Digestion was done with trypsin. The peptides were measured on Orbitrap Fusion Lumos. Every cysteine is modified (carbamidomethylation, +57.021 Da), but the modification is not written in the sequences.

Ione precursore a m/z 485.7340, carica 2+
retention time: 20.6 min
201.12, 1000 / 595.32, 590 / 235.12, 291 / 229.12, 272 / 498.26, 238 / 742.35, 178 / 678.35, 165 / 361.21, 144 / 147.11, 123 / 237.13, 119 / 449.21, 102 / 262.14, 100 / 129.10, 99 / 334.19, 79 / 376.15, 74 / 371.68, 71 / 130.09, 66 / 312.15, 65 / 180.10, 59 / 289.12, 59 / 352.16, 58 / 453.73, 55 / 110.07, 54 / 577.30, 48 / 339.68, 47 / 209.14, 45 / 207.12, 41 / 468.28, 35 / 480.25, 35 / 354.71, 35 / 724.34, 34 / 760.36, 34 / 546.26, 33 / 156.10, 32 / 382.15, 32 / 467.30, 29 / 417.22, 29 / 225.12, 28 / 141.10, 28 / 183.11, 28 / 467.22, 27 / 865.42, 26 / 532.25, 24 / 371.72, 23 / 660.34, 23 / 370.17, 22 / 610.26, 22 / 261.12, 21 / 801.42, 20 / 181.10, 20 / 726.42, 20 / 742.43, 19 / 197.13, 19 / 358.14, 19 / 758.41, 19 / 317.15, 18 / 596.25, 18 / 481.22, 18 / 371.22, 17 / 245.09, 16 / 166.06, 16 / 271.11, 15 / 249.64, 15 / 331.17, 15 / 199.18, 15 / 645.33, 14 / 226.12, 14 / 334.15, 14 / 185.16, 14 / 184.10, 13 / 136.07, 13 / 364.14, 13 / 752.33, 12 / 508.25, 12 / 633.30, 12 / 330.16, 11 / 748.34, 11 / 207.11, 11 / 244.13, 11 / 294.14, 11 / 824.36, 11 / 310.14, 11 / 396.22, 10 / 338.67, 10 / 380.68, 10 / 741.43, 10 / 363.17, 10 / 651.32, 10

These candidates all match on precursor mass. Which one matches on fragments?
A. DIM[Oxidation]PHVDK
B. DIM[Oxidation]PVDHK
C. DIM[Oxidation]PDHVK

DIM[Oxidation]PHVDK, candidate A.

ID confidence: very high, 99%
Explained peaks: y1 147.11, y2 262.14, y3 361.21, y4 498.26, y4 2+ 249.64, y5 595.32, y6 742.35, y6 2+ 371.68, b2 229.12, b3 376.15, b5 610.26, b7 824.36, y1-H2O 129.10, y1-NH3 130.09, y2-H2O 244.13, y4-H2O 480.25, y5-H2O 577.30, y6-CH4SO 678.35, y6-H2O 724.34, y6-CH4SO 2+ 339.68, y6-NH3 2+ 363.17, b3-CH4SO 312.15, b3-H2O 358.14, b5-CH4SO 546.26, b6-CH4SO 645.33, b7-CH4SO 760.36, a2 201.12, prec-CH4SO 2+ 453.73, int. PH-CO 207.12, int. HV-CO 209.14, int. PH 235.12, int. HV 237.13, int. M[Oxidation]P 245.09, int. IM[Oxidation] 261.12, int. PHV 334.19, int. HVD 352.16, int. M[Oxidation]PH 382.15, int. PHVD 449.21, int. M[Oxidation]PHV 481.22, imm. H 110.07